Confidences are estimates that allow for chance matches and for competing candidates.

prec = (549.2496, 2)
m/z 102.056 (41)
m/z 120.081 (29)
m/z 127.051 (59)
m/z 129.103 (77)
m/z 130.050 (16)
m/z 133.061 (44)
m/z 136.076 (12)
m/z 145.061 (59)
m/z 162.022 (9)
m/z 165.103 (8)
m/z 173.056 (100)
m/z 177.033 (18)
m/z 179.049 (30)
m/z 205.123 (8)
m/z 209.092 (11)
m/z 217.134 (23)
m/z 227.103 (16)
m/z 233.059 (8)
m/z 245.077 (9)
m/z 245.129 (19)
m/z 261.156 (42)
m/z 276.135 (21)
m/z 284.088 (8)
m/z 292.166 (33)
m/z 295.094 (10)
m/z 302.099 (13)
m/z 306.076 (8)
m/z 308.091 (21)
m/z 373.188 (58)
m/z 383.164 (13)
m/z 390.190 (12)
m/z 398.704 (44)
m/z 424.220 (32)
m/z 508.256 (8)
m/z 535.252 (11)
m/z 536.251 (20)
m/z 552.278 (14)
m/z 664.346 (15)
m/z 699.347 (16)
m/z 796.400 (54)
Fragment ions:
y_1+	133.06
y_2+	261.16
y_3+	424.22
y_4+	552.28
y_5+	699.35
y_6+	796.40
y_6++	398.70
b_2+	173.06
b_3+	302.10
y_4-NH3+	535.25
y_6-NH3++	390.19
b_3-H2O+	284.09
a_2+	145.06
int. EP-H2O	209.09
int. PF-CO	217.13
int. EP	227.10
int. DE	245.08
int. PF	245.13
int. FQ	276.14
int. YK	292.17
int. PFQ	373.19
int. PFQY	536.25
int. PFQYK	664.35
imm. E	102.06
imm. F	120.08
imm. Y	136.08
Interpretation: GDEPFQYKN
Probability correct: 99%
Next best: none
Modifications: none
Elemental formula: C49H68N12O17
Calculated mass: 1096.4825 Da
Precursor mass error: +1.9 ppm
Bonds covered: 7 of 8
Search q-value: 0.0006
Precursor neutral mass: 1096.485 Da
Order not shown by the fragments: G1-D2

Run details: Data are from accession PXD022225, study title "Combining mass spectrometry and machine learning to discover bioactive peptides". Taxon: Mus musculus. No enzymatic digestion preceded the measurement of these peptides. Ion dissociation was performed by HCD.